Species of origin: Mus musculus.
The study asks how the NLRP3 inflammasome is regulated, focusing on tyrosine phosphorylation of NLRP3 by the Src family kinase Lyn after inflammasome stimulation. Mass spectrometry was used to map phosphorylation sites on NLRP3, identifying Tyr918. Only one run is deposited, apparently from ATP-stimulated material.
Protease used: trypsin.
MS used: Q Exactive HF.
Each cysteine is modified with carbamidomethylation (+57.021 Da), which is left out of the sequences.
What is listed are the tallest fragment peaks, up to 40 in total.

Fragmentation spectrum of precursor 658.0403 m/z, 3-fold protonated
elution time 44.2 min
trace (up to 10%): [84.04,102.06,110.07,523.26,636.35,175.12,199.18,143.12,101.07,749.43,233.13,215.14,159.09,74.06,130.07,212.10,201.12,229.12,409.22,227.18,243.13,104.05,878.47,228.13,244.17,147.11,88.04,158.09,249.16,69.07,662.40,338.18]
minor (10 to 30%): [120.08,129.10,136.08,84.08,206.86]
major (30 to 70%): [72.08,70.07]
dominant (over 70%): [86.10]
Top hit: LLALHNVSFVELLNAYR (99%)
Calculated mass: 1971.0942 Da
Bond coverage: 9 of 16
Source protein: Protein PML (Pml, Q60953)
Protein positions: 806-822
Species: Mus musculus
Residues whose order the peaks leave open: A3-N6, V7-V10
Fragment ions: 72.08 [imm V], 84.04 [imm E-H2O], 86.10 [imm L/I], 102.06 [imm E], 110.07 [imm H], 120.08 [imm F], 136.08 [imm Y], 158.09 [y1-NH3], 175.12 [y1], 199.18 [a2], 201.12 [internal-VE-CO], 215.14 [internal-EL-CO], 227.18 [b2], 228.13 [internal-LN], 229.12 [internal-VE], 243.13 [internal-EL], 338.18 [y2], 409.22 [y3], 523.26 [y4], 636.35 [y5], 662.40 [b6], 749.43 [y6], 878.47 [y7]